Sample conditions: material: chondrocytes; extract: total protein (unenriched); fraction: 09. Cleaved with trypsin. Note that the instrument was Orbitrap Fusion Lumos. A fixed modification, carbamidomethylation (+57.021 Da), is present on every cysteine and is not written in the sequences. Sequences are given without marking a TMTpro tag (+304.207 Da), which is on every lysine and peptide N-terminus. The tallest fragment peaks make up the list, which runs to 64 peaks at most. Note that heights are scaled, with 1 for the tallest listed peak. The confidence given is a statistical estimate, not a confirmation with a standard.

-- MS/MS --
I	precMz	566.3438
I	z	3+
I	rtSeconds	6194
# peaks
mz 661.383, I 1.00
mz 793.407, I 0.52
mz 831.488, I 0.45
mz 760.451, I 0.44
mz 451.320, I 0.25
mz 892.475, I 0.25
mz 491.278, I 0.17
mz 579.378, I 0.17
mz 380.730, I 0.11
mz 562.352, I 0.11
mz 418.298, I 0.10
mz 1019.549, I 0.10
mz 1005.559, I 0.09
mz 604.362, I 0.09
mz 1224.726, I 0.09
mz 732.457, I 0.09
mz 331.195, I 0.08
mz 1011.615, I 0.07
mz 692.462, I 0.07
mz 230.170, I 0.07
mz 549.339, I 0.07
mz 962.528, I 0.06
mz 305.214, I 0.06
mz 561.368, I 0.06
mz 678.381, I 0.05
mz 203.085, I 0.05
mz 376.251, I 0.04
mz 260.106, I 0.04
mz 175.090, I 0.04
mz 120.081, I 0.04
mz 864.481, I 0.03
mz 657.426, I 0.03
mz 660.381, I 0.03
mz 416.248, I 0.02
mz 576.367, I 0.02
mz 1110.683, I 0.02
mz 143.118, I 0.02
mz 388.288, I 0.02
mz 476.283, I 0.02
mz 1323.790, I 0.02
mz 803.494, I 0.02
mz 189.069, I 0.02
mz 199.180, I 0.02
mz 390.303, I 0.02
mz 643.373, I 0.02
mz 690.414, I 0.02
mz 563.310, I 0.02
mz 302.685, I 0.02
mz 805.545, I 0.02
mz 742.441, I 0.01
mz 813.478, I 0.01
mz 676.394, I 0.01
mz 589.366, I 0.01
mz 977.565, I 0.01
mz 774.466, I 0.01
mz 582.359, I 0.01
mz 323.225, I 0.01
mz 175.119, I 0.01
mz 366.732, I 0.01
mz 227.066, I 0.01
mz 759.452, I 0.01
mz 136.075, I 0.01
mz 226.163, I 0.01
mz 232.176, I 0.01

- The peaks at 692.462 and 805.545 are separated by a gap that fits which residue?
  Gap: 113.083 | Match: leucine or isoleucine (L/I) | Residue mass: 113.084

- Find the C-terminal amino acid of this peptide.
  K (lysine).

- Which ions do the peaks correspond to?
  [(451.320, "y1 +K"), (226.163, "y1++"), (579.378, "y2 +Q"), (692.462, "y3 +I"), (805.545, "y4 +L"), (418.298, "b1 +L"), (549.339, "b2 +M"), (678.381, "b3 +E"), (793.407, "b4 +D"), (892.475, "b5 +V"), (1005.559, "b6 +L"), (561.368, "y2-H2O"), (562.352, "y2-NH3"), (390.303, "a1"), (864.481, "a5"), (977.565, "a6"), (305.214, "whole tag")]

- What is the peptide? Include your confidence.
  LMEDVLIQK
ID confidence: secure
Not ruled out: none found